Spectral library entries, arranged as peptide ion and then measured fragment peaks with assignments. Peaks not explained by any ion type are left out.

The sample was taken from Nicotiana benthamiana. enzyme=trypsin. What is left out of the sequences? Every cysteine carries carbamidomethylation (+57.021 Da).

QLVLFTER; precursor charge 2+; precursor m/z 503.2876
[
pico 341.221 intens. 85 (b3)
pico 387.199 intens. 49 (y3-H2O)
pico 388.175 intens. 16 (y3-NH3)
pico 405.205 intens. 167 (y3)
pico 437.275 intens. 91 (b4-NH3)
pico 454.298 intens. 70 (b4)
pico 535.250 intens. 51 (y4-NH3)
pico 552.276 intens. 887 (y4)
pico 647.352 intens. 102 (y5-H2O)
pico 665.352 intens. 441 (y5)
pico 764.428 intens. 999 (y6)
pico 877.515 intens. 80 (y7)
]
Estimated confidence: 99%